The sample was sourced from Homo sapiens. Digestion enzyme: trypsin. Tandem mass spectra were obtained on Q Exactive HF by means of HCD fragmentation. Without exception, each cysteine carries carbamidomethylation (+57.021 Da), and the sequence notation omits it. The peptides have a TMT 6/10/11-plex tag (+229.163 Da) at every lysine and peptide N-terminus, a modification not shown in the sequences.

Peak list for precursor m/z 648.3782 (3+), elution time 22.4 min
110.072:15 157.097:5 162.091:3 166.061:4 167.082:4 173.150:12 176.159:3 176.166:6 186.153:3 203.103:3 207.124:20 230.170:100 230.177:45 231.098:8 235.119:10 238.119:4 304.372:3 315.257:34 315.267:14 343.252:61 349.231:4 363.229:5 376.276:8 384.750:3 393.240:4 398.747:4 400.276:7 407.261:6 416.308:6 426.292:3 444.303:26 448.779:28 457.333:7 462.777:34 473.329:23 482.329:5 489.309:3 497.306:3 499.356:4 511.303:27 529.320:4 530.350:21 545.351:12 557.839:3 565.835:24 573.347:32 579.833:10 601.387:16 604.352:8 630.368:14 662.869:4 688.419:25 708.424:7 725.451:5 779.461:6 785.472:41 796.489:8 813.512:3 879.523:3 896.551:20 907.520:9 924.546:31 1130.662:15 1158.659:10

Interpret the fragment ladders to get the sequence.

With a charge of 3+, the precursor at m/z 648.3782 amounts to 1942.113 Da as a neutral molecule.

y ladder from the C-terminus, baseline water + proton = 19.018:
y1 376.276: +357.258 = K(+229.16)
y2 473.329: +97.053 = P
y3 530.350: +57.021 = G
y4 601.387: +71.037 = A
y5 688.419: +87.032 = S
y6 785.472: +97.053 = P
Remainder from the last y ion to MH+: 1157.65 = residues not identified by this step

b ladder from the N-terminus, baseline proton = 1.007:
b1 343.252: +342.245 = L/I with the terminal +229.16
b2 499.356: +156.104 = R
b4 725.451: +226.095 = maybe E + P; order not shown
b5 796.489: +71.038 = A
b6 924.546: +128.057 = Q
b8 1158.659: +234.113 = maybe A + Y, or F + S, or H + P; order not shown

Reading, N- to C-terminus: LR[226.095]AQ[234.113]PSAGPK (unresolved stretches are given as masses). Read L as L or I.

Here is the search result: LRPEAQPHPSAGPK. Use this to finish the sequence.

PE weighs 226.095, for the gap of 226.095.
PH weighs 234.112, for the gap of 234.113.
The whole peptide comes to 1942.115 Da, against 1942.113 measured.

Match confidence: 99%
Assignments: whole tag = 230.17; b(1) = 343.25; y(6) = 785.47; a(1) = 315.26; b(6)^2 = 462.78; b(6) = 924.55; b(7)^2 = 511.30; y(5) = 688.42; y(2) = 473.33; y(3) = 530.35; internal PH-28 = 207.12; a(6) = 896.55; y(4) = 601.39; Imm-H = 110.07; a(8) = 1130.66; b(8)^2 = 579.83; b(8) = 1158.66; internal PH = 235.12; b(6)-17 = 907.52; b(5) = 796.49; y(1) = 376.28; b(4)-17 = 708.42; b(5)-17 = 779.46; b(4)^2 = 363.23; b(4) = 725.45; b(2)-17 = 482.33; y(6)^2 = 393.24; b(10)-18^2 = 662.87; b(5)^2 = 398.75; b(2) = 499.36